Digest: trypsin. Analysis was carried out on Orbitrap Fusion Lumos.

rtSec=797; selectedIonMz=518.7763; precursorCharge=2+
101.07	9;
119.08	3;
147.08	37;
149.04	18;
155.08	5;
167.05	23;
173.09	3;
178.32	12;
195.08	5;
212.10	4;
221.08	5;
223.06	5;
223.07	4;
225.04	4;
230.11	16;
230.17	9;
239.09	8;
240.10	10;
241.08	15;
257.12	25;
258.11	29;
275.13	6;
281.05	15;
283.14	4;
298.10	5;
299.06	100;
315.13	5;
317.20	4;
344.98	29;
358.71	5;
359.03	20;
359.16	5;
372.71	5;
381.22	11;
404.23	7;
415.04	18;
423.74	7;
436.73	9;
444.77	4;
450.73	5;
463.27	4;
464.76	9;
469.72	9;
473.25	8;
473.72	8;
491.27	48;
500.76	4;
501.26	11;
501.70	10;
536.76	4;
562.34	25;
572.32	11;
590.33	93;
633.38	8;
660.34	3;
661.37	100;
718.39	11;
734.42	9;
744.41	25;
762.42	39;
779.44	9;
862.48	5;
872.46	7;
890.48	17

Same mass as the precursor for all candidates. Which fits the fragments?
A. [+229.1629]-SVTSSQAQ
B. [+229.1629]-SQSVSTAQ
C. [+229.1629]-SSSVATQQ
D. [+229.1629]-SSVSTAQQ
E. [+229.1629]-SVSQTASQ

Answer: C, [+229.1629]-SSSVATQQ. b and y ions matched in the spectrum: 3 for A, 4 for B, 9 for C, 7 for D and 3 for E.

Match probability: 99%
Ions assigned: 147.08 -> y1 +Q; 275.13 -> y2 +Q; 317.20 -> b1 +[+229.1629]-S; 404.23 -> b2 +S; 491.27 -> b3 +S; 590.33 -> b4 +V; 661.37 -> b5 +A; 762.42 -> b6 +T; 890.48 -> b7 +Q; 257.12 -> y2-H2O; 258.11 -> y2-NH3; 359.16 -> y3-NH3; 473.25 -> b3-H2O; 572.32 -> b4-H2O; 744.41 -> b6-H2O; 872.46 -> b7-H2O; 463.27 -> a3; 562.34 -> a4; 633.38 -> a5; 734.42 -> a6; 862.48 -> a7; 155.08 -> internal-AT-H2O; 173.09 -> internal-AT; 212.10 -> internal-TQ-H2O; 230.11 -> internal-TQ; 101.07 -> immonium Q; 230.17 -> tag ion